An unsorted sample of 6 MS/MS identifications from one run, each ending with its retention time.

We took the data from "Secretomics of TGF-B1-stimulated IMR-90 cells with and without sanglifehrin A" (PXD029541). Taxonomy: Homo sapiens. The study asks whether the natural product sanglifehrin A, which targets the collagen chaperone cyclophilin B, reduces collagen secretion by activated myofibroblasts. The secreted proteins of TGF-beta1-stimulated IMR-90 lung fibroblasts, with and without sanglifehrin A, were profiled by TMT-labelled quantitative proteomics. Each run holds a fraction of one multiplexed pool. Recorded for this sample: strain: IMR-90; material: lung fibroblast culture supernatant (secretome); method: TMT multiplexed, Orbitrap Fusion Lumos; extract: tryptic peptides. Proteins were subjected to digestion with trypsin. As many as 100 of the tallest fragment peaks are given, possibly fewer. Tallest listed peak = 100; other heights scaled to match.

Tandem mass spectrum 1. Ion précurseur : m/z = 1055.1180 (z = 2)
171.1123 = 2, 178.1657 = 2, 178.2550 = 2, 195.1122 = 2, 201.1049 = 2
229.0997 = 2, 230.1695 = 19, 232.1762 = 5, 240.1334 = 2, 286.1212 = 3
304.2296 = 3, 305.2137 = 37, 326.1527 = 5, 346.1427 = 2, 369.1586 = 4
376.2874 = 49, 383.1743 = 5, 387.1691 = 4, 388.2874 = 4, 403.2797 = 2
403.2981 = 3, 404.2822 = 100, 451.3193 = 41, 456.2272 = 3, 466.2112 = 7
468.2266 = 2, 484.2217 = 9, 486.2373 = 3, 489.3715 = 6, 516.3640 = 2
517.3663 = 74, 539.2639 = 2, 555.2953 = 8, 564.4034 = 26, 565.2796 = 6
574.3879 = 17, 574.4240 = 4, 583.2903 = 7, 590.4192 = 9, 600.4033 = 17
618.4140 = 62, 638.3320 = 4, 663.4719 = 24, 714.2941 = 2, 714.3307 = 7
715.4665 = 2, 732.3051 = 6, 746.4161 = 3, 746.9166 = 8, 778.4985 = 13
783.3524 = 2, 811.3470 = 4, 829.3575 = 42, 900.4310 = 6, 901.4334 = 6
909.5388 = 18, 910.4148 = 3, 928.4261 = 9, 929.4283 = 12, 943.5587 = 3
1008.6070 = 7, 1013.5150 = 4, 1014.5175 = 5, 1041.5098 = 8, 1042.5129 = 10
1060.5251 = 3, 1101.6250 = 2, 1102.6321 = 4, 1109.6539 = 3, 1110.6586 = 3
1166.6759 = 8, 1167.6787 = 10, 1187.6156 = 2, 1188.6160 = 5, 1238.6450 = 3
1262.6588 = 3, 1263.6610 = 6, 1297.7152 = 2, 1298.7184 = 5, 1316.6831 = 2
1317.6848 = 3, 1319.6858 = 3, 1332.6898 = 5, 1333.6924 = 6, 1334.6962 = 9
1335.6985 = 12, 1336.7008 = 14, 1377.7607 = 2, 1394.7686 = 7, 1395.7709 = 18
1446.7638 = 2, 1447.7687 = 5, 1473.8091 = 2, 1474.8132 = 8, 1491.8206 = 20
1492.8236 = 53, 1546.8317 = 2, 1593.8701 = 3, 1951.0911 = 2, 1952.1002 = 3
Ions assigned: 451.3193 -> y1 | 564.4034 -> y2 | 663.4719 -> y3 | 778.4985 -> y4 | 909.5388 -> y5 | 1008.6070 -> y6 | 1109.6539 -> y7 | 1166.6759 -> y8 | 1297.7152 -> y9 | 1394.7686 -> y10 | 1491.8206 -> y11 | 746.4161 -> y11++ | 404.2822 -> b1 | 517.3663 -> b2 | 618.4140 -> b3 | 715.4665 -> b4 | 943.5587 -> b6 | 1101.6250 -> b8 | 1446.7638 -> b11 | 1473.8091 -> y11-H2O | 600.4033 -> b3-H2O | 376.2874 -> a1 | 489.3715 -> a2 | 590.4192 -> a3 | 195.1122 -> internal PP | 201.1049 -> internal PM-CO | 229.0997 -> internal PM | 286.1212 -> internal PMG | 326.1527 -> internal PPM | 346.1427 -> internal VMD | 383.1743 -> internal PPMG | 387.1691 -> internal PMGT | 484.2217 -> internal PPMGT | 486.2373 -> internal PMGTV | 583.2903 -> internal PPMGTV | 305.2137 -> tag ion | 1110.6586 -> y7 isotope | 1167.6787 -> y8 isotope
Interpretation: [TMTpro]-VLTPPMGTVMDVLK[TMTpro] [99%]
Recorded at 73.7 min

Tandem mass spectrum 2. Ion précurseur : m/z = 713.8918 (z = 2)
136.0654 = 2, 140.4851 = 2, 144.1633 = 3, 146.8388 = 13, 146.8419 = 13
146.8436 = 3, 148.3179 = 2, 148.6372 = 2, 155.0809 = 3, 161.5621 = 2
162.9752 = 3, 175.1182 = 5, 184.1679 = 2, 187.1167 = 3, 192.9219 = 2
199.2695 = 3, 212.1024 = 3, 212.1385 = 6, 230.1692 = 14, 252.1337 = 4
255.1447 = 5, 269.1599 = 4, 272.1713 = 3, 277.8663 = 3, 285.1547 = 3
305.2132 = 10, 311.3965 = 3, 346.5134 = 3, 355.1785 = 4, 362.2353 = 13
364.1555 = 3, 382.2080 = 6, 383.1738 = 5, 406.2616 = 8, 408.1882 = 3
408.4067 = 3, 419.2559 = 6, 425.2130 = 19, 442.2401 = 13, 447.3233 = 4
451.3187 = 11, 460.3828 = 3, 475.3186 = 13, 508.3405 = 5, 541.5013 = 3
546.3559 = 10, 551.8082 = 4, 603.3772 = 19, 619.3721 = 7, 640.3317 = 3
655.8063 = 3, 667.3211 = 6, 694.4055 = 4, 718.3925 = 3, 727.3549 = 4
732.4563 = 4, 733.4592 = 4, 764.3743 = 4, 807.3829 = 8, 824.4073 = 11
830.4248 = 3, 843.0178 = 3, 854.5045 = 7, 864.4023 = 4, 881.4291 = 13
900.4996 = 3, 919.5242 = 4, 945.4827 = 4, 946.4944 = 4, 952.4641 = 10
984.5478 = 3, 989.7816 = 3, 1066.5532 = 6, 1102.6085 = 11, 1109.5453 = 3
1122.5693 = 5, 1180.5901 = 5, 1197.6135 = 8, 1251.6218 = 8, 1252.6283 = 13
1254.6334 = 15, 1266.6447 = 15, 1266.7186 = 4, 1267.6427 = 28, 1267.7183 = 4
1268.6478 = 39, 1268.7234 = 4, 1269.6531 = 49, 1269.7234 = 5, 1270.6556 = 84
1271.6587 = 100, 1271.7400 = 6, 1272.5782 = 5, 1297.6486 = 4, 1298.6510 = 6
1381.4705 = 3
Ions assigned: 175.1182 -> y1 | 272.1713 -> y2 | 442.2401 -> y4 | 727.3549 -> y7 | 824.4073 -> y8 | 881.4291 -> y9 | 952.4641 -> y10 | 362.2353 -> b1 | 475.3186 -> b2 | 546.3559 -> b3 | 603.3772 -> b4 | 854.5045 -> b7 | 255.1447 -> y2-NH3 | 425.2130 -> y4-NH3 | 807.3829 -> y8-NH3 | 864.4023 -> y9-NH3 | 447.3233 -> a2 | 305.2132 -> tag ion
Interpretation: [TMTpro]-GLAGPPGMP[Oxidation]GPR [95%]
Recorded at 48.9 min

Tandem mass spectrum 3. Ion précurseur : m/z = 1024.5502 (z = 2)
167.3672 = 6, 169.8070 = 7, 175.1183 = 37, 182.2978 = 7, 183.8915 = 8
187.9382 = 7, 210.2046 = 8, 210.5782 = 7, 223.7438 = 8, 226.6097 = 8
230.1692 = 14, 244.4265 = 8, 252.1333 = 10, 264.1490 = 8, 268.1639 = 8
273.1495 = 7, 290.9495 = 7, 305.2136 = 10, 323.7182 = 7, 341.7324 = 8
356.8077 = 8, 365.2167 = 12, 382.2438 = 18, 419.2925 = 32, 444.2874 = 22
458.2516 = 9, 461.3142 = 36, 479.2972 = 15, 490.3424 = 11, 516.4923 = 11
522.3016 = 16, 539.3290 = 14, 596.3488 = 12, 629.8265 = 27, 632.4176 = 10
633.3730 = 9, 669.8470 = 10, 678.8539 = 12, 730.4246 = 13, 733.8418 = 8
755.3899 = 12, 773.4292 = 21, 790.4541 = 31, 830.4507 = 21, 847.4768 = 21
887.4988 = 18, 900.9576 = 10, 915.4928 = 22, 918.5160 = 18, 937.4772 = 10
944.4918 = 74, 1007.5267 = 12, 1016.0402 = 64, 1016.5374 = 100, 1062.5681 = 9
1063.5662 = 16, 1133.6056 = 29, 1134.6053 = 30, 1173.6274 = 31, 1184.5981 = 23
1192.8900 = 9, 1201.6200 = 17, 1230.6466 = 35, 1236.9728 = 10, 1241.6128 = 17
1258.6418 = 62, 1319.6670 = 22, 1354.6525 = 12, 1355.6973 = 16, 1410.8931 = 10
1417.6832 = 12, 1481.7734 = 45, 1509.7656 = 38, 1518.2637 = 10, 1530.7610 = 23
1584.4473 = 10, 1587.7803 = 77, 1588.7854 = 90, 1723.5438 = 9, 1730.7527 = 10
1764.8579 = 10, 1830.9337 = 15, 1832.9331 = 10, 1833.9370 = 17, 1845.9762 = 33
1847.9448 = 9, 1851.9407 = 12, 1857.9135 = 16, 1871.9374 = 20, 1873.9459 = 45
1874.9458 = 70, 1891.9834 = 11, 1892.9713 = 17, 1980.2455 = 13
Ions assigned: 175.1183 -> y1 | 539.3290 -> y5 | 596.3488 -> y6 | 790.4541 -> y8 | 847.4768 -> y9 | 918.5160 -> y10 | 1062.5681 -> y12 | 1133.6056 -> y13 | 1319.6670 -> y15 | 1530.7610 -> y17 | 1587.7803 -> y18 | 461.3142 -> b1 | 915.4928 -> b6 | 1201.6200 -> b10 | 1258.6418 -> b11 | 629.8265 -> b11++ | 1355.6973 -> b12 | 1509.7656 -> b14 | 755.3899 -> b14++ | 522.3016 -> y5-NH3 | 773.4292 -> y8-NH3 | 830.4507 -> y9-NH3 | 1184.5981 -> b10-NH3 | 1241.6128 -> b11-NH3 | 490.3424 -> a2 | 887.4988 -> a6 | 1173.6274 -> a10 | 1230.6466 -> a11 | 1481.7734 -> a14 | 1016.0402 -> precursor-NH3++ | 252.1333 -> internal GPP | 268.1639 -> internal PGL | 365.2167 -> internal PPGL | 305.2136 -> tag ion | 1016.5374 -> precursor-NH3++ isotope | 1134.6053 -> y13 isotope | 1588.7854 -> y18 isotope
Interpretation: [TMTpro]-RGPNGEAGSAGPPGPPGLR [99%]
Recorded at 45.2 min

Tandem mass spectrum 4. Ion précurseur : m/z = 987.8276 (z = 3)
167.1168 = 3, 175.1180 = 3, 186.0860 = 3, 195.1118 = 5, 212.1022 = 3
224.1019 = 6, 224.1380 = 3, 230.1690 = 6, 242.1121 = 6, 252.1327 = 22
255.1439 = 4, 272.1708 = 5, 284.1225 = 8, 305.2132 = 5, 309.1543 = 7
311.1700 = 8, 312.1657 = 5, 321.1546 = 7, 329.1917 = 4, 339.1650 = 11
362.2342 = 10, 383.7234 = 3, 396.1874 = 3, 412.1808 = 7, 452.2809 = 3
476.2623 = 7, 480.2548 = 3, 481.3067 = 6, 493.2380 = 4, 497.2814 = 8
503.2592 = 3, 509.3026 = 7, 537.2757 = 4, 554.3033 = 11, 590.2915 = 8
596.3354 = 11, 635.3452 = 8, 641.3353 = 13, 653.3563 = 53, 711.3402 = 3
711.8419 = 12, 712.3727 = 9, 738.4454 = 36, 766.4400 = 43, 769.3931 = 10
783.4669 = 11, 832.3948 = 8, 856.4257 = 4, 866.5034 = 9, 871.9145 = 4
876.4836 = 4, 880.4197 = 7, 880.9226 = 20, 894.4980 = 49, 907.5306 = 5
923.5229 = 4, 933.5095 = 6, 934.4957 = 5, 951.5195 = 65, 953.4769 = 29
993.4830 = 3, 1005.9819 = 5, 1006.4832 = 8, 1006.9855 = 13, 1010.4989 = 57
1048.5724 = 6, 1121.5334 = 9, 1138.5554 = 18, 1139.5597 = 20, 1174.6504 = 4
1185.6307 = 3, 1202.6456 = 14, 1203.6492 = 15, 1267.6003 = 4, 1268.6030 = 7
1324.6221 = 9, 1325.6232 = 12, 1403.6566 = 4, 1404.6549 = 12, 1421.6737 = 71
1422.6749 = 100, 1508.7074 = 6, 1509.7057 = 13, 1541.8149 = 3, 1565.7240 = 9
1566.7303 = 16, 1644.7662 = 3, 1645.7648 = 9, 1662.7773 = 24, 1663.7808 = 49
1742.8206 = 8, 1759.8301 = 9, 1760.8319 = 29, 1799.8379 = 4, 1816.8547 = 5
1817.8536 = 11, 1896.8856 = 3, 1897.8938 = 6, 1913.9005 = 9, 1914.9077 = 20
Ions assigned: 175.1180 -> y1 | 272.1708 -> y2 | 329.1917 -> y3 | 497.2814 -> y5 | 554.3033 -> y6 | 641.3353 -> y7 | 712.3727 -> y8 | 769.3931 -> y9 | 856.4257 -> y10 | 953.4769 -> y11 | 1010.4989 -> y12 | 1138.5554 -> y13 | 1267.6003 -> y14 | 1324.6221 -> y15 | 1421.6737 -> y16 | 711.3402 -> y16++ | 1508.7074 -> y17 | 1565.7240 -> y18 | 1662.7773 -> y19 | 1759.8301 -> y20 | 880.4197 -> y20++ | 1816.8547 -> y21 | 1913.9005 -> y22 | 1005.9819 -> y23++ | 362.2342 -> b1 | 509.3026 -> b2 | 596.3354 -> b3 | 653.3563 -> b4 | 766.4400 -> b5 | 894.4980 -> b6 | 951.5195 -> b7 | 1048.5724 -> b8 | 1202.6456 -> b10 | 255.1439 -> y2-NH3 | 312.1657 -> y3-NH3 | 480.2548 -> y5-NH3 | 537.2757 -> y6-NH3 | 1121.5334 -> y13-NH3 | 1403.6566 -> y16-H2O | 1404.6549 -> y16-NH3 | 1644.7662 -> y19-H2O | 1645.7648 -> y19-NH3 | 871.9145 -> y20-NH3++ | 1799.8379 -> y21-NH3 | 1896.8856 -> y22-NH3 | 635.3452 -> b4-H2O | 876.4836 -> b6-H2O | 933.5095 -> b7-H2O | 934.4957 -> b7-NH3 | 481.3067 -> a2 | 738.4454 -> a5 | 866.5034 -> a6 | 923.5229 -> a7 | 1174.6504 -> a10 | 167.1168 -> internal PP-CO | 186.0860 -> internal QG | 195.1118 -> internal PP | 224.1019 -> internal PGS-H2O | 242.1121 -> internal PGS | 252.1327 -> internal GPP | 284.1225 -> internal PGE | 309.1543 -> internal GPPG | 339.1650 -> internal PPGS | 396.1874 -> internal PGSPG | 412.1808 -> internal PGEQ | 493.2380 -> internal PGPPGS | 503.2592 -> internal PPGPPG | 305.2132 -> tag ion | 1006.4832 -> y23++ isotope | 1006.9855 -> y23++ 2nd isotope | 1139.5597 -> y13 isotope | 1203.6492 -> b10 isotope | 1325.6232 -> y15 isotope | 1422.6749 -> y16 isotope | 1566.7303 -> y18 isotope | 1817.8536 -> y21 isotope | 1897.8938 -> y22-NH3 isotope
Interpretation: [TMTpro]-GFSGLQGPPGPPGSPGEQGPSGASGPAGPR [99%]
Recorded at 56.4 min

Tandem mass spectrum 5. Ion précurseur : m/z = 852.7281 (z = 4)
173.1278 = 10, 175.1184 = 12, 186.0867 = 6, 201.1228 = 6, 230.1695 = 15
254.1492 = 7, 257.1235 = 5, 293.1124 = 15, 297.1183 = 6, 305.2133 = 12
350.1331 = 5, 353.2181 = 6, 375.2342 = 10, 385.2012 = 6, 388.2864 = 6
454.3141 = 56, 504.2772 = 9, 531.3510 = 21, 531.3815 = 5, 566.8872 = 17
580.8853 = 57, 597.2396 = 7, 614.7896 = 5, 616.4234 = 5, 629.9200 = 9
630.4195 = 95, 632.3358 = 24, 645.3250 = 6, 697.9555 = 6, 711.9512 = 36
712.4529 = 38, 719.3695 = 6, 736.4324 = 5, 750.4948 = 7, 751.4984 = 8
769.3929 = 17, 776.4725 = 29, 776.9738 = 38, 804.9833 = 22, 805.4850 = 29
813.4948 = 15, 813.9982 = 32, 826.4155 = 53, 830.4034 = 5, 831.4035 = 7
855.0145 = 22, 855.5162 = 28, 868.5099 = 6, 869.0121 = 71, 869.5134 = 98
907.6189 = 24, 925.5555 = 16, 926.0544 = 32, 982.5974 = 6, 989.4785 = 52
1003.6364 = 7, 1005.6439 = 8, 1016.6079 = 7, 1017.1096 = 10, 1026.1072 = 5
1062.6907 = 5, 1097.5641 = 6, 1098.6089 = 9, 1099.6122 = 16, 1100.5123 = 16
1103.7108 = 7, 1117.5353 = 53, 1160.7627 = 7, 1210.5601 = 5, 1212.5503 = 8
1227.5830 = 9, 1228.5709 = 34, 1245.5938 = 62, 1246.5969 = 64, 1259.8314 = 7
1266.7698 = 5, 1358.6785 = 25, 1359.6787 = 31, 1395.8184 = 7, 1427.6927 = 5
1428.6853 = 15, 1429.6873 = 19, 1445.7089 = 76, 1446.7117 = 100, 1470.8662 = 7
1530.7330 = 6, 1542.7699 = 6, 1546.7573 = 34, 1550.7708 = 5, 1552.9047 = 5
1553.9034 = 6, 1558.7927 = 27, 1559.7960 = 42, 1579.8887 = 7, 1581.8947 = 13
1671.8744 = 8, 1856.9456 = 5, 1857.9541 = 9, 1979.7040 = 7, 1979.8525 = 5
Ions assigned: 175.1184 -> y1 | 375.2342 -> y3 | 504.2772 -> y4 | 632.3358 -> y5 | 769.3929 -> y6 | 385.2012 -> y6++ | 826.4155 -> y7 | 989.4785 -> y8 | 1117.5353 -> y9 | 1245.5938 -> y10 | 1358.6785 -> y11 | 1445.7089 -> y12 | 1558.7927 -> y13 | 1671.8744 -> y14 | 1856.9456 -> y16 | 907.6189 -> b3 | 454.3141 -> b3++ | 531.3510 -> b5++ | 1160.7627 -> b6 | 580.8853 -> b6++ | 1259.8314 -> b7 | 630.4195 -> b7++ | 711.9512 -> b8++ | 776.4725 -> b9++ | 804.9833 -> b10++ | 869.0121 -> b11++ | 925.5555 -> b12++ | 1100.5123 -> y9-NH3 | 1227.5830 -> y10-H2O | 1228.5709 -> y10-NH3 | 614.7896 -> y10-NH3++ | 1427.6927 -> y12-H2O | 1428.6853 -> y12-NH3 | 1016.6079 -> b14-H2O++ | 173.1278 -> internal IS-CO | 186.0867 -> internal GQ | 201.1228 -> internal IS | 254.1492 -> internal PGV | 257.1235 -> internal QQ | 293.1124 -> internal YE | 350.1331 -> internal YEG | 353.2181 -> internal PGVV | 645.3250 -> internal PGVVYE | 305.2133 -> tag ion | 712.4529 -> b8++ isotope | 776.9738 -> b9++ isotope | 805.4850 -> b10++ isotope | 869.5134 -> b11++ isotope | 926.0544 -> b12++ isotope | 1017.1096 -> b14-H2O++ isotope | 1246.5969 -> y10 isotope | 1359.6787 -> y11 isotope | 1429.6873 -> y12-NH3 isotope | 1446.7117 -> y12 isotope | 1559.7960 -> y13 isotope | 1857.9541 -> y16 isotope
Interpretation: [TMTpro]-GLK[TMTpro]PGVVYEGQLISIQQYGHQEVTR [99%]
Recorded at 61.1 min

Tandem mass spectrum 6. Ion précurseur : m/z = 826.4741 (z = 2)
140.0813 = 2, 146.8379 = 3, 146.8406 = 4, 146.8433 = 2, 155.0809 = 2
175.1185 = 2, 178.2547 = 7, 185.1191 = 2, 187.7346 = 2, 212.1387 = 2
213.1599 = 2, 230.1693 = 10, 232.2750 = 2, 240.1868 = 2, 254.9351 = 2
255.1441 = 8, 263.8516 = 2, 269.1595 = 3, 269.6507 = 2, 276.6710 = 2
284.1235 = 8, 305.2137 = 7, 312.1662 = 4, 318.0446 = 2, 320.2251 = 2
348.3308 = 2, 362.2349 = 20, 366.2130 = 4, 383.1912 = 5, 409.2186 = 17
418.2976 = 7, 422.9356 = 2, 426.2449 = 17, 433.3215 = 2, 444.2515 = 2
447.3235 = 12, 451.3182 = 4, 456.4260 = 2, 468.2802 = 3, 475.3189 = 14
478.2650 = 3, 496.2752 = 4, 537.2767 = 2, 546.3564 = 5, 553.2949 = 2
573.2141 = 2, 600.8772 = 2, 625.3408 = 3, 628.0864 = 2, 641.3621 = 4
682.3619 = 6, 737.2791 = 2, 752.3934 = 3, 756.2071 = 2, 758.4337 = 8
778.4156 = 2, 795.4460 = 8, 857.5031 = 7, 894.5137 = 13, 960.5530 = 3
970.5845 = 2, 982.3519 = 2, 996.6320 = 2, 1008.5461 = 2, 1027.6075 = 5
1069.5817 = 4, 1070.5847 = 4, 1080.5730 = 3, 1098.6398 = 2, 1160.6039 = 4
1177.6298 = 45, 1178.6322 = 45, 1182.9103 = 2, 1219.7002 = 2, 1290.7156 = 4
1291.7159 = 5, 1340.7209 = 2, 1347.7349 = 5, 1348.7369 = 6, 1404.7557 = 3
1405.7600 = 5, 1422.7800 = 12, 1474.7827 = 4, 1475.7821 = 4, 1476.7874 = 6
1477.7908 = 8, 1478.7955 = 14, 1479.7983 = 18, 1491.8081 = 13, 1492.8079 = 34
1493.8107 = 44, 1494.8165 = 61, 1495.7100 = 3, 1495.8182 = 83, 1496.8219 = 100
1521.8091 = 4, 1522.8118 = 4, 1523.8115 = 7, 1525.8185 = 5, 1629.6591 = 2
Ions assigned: 175.1185 -> y1 | 426.2449 -> y4 | 625.3408 -> y6 | 682.3619 -> y7 | 795.4460 -> y8 | 894.5137 -> y9 | 1080.5730 -> y11 | 1177.6298 -> y12 | 1290.7156 -> y13 | 362.2349 -> b1 | 475.3189 -> b2 | 758.4337 -> b5 | 857.5031 -> b6 | 970.5845 -> b7 | 1027.6075 -> b8 | 1098.6398 -> b9 | 255.1441 -> y2-NH3 | 312.1662 -> y3-NH3 | 409.2186 -> y4-NH3 | 537.2767 -> y5-NH3 | 778.4156 -> y8-NH3 | 1160.6039 -> y12-NH3 | 447.3235 -> a2 | 284.1235 -> internal PGE | 383.1912 -> internal PGEV | 496.2752 -> internal PGEVL | 553.2949 -> internal PGEVLG | 305.2137 -> tag ion | 1178.6322 -> y12 isotope | 1291.7159 -> y13 isotope
Interpretation: [TMTpro]-GLPGEVLGAQPGPR [99%]
Recorded at 57.4 min